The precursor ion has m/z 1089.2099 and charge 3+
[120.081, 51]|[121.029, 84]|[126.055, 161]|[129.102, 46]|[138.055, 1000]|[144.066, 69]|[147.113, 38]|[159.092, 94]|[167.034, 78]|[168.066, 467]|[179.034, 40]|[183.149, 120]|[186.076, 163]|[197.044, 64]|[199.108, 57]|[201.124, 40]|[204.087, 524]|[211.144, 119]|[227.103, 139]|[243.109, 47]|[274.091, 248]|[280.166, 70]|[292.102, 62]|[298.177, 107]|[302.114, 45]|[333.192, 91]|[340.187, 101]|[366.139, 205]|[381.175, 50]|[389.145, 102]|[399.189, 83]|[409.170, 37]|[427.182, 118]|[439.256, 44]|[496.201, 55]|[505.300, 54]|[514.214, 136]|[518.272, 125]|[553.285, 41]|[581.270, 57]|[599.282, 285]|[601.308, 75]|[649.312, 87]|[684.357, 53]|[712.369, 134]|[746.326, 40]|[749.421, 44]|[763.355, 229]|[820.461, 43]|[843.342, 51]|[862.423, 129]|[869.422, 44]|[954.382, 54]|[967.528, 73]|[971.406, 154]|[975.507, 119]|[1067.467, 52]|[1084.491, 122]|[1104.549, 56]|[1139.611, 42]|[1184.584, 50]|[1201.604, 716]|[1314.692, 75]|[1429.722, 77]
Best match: (-17.03)-QDSLSSQNQLGVLPLSWDIPELVNMGQWK (confident)
Formula: C146H225N37O46S
Monoisotopic mass: 3264.6125 Da
Precursor error: -1.4 ppm
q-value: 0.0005
Identified fragments: 1201.604 (y10), 599.282 (internal PLSWD), 763.355 (y6), 971.406 (b9), 514.214 (b5), 712.369 (internal PLSWDI), 862.423 (y7), 518.272 (y4), 1084.491 (b10), 975.507 (y8), 427.182 (b4), 298.177 (internal PLS), 389.145 (internal SWD), 340.187 (internal IPE), 159.092 (immonium W), 333.192 (y2), 649.312 (y5), 399.189 (a4), 1429.722 (y12), 1314.692 (y11), 601.308 (y10(2+)), 280.166 (internal PLS-H2O), 1104.549 (y9), 496.201 (b5-H2O), 954.382 (b9-NH3), 1067.467 (b10-NH3), 843.342 (b8), 1184.584 (y10-NH3), 129.102 (y1-H2O), 439.256 (internal PELV), 746.326 (y6-NH3), 147.113 (y1), 409.170 (b4-H2O)

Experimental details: Organism(s): Homo sapiens. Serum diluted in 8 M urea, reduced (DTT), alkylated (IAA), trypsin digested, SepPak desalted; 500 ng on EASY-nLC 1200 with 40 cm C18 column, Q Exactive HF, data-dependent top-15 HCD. The sample: material: serum; clinical group: HLA-conferred type 1 diabetes risk. Cleavage enzyme: trypsin. Which instrument and fragmentation? Q Exactive HF and HCD.